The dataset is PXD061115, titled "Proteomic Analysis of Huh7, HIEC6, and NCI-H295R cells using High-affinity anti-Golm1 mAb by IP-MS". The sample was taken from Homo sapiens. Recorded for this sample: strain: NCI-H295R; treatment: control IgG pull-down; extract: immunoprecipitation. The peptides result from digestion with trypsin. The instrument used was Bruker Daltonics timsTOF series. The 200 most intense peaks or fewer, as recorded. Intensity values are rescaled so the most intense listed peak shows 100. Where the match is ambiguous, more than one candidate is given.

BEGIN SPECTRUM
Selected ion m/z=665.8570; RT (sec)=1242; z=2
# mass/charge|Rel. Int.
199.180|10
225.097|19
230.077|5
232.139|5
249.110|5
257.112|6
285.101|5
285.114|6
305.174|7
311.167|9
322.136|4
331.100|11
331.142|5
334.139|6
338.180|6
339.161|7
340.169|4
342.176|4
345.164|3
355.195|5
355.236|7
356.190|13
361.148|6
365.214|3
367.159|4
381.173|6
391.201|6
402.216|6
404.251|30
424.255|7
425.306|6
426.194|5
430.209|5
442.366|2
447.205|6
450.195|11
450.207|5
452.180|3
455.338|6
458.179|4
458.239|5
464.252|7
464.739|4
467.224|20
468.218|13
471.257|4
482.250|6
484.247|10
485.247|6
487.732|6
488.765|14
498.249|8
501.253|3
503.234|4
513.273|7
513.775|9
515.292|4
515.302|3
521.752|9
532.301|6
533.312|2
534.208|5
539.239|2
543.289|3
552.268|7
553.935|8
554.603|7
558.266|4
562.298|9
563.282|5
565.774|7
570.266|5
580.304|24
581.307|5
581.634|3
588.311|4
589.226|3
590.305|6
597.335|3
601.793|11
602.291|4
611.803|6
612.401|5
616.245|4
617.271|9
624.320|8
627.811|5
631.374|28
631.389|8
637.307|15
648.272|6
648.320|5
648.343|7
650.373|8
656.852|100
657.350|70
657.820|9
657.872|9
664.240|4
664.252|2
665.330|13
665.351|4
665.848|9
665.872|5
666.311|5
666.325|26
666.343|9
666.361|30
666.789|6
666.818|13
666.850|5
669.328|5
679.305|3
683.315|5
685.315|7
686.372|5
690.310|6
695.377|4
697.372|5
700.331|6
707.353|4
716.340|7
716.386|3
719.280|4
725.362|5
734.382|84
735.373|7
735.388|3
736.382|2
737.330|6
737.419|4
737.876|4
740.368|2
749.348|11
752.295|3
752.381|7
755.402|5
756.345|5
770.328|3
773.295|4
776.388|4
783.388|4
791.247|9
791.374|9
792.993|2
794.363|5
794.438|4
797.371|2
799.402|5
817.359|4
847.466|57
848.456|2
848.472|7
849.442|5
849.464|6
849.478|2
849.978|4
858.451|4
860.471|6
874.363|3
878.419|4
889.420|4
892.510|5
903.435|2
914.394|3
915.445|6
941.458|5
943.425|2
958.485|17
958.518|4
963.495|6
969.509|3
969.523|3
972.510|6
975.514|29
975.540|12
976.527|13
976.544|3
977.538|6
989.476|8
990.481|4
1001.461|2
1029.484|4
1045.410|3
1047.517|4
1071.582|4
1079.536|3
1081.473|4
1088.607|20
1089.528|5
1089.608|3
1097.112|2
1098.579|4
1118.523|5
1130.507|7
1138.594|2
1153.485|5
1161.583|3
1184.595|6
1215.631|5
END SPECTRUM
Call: QNLQLCVQVASK - 0.50; QNLQICVQVASK - 0.50
Identified fragments (top candidate): precursor-H2O++ = 656.852, y7 = 734.382, precursor-H2O++ isotope = 657.350, y8 = 847.466, y4 = 404.251, y9 = 975.514, y6 = 631.374, b5-NH3 = 580.304, b4-NH3 = 467.224, y10 = 1088.607, b2-H2O = 225.097, y9-NH3 = 958.485, b3 = 356.190, b4 = 484.247, y8 isotope = 848.472, b3-NH3 = 339.161, b11 = 1184.595, b4 isotope = 485.247, b6 = 700.331, b3-H2O = 338.180, y5 = 532.301, internal-CVQ = 331.142, b6-NH3 = 683.315, internal-LQLC = 458.239, b5-NH3 isotope = 581.307, b7 = 799.402, internal-CVQV = 430.209, y10-NH3 = 1071.582, y10 isotope = 1089.608, b5 = 597.335, y7 isotope = 735.388, y8 2nd isotope = 849.478